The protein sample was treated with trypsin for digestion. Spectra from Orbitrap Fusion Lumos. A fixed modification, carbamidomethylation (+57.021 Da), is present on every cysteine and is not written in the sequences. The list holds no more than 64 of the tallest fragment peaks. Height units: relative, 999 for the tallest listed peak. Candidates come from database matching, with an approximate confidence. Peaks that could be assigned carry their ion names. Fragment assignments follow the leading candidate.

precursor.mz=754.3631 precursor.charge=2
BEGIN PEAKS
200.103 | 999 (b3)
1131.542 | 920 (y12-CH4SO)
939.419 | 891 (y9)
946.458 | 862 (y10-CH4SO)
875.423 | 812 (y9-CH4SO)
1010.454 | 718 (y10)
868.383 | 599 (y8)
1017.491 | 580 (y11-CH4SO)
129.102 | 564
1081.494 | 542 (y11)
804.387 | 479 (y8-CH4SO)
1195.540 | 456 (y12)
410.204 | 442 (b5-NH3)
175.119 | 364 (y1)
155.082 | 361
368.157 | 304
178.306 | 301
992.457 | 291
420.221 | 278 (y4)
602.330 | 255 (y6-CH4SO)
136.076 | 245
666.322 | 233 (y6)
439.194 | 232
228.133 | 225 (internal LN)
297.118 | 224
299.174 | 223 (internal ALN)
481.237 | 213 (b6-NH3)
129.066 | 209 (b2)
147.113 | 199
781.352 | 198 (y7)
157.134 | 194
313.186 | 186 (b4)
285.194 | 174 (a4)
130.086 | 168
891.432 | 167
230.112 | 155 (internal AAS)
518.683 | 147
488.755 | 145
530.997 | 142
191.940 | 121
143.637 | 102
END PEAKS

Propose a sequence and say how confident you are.
  GAALNAAASDM(+15.99)VSASR	high, 99%

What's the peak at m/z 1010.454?
The ion at m/z 1010.454 is y10, corresponding to the last 10 residues (AASDMVSASR), charge 1+.

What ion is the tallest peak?
The ion observed at m/z 200.103 is b3. It represents the first 3 residues (GAA), charge 1+.

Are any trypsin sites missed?
None.